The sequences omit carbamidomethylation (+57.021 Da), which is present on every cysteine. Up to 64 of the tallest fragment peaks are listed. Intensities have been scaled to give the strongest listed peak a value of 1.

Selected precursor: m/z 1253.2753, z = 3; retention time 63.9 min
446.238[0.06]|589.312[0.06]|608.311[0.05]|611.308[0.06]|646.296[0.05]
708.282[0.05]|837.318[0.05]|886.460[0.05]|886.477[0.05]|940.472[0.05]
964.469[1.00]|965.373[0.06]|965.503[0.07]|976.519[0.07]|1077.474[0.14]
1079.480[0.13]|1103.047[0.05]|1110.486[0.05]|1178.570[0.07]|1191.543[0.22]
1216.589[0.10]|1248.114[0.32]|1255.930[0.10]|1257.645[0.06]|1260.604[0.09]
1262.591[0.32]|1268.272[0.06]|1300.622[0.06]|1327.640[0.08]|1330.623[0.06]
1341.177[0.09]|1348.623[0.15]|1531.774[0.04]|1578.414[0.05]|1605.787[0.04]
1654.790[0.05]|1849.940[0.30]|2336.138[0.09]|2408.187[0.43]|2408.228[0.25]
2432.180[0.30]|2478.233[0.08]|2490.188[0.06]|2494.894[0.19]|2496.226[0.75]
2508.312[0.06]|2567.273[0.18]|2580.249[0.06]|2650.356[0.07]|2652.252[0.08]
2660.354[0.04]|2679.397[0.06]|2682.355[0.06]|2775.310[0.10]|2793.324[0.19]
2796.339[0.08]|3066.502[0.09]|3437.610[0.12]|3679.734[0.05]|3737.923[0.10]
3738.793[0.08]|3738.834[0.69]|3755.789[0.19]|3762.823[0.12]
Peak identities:
608.311 → y5
964.469 → y9
1178.570 → y11 +DV
1849.940 → y17
2408.228 → y23
1248.114 → y24++ +S
2679.397 → y26 +LA
708.282 → b7
837.318 → b8 +E
965.373 → b9 +Q
1191.543 → b11 +IL
1262.591 → b12 +A
2432.180 → b24
2793.324 → b27 +FDV
2478.233 → y24-NH3
2775.310 → b27-H2O
Assignment: N[Deamidated]GTFEASEQILASPTSTATPVTNLFDVPSTAYNGVR selected as M+1 (prob. 0.90)
Formula: C164H254N42O59
Monoisotopic mass: 3755.8166 Da
Backbone bonds with an ion: 12 of 35

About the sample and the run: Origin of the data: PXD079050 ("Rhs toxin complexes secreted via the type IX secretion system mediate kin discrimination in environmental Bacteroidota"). The sample originates from Chryseobacterium nematophagum. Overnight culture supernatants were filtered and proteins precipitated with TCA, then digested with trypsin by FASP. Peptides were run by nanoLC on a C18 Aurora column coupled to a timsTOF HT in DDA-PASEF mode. Recorded for this sample: material: culture supernatant (secreted proteins); genotype: wild type; time: overnight culture; extract: TCA precipitation. The protease here was trypsin. Note that the instrument was timsTOF HT.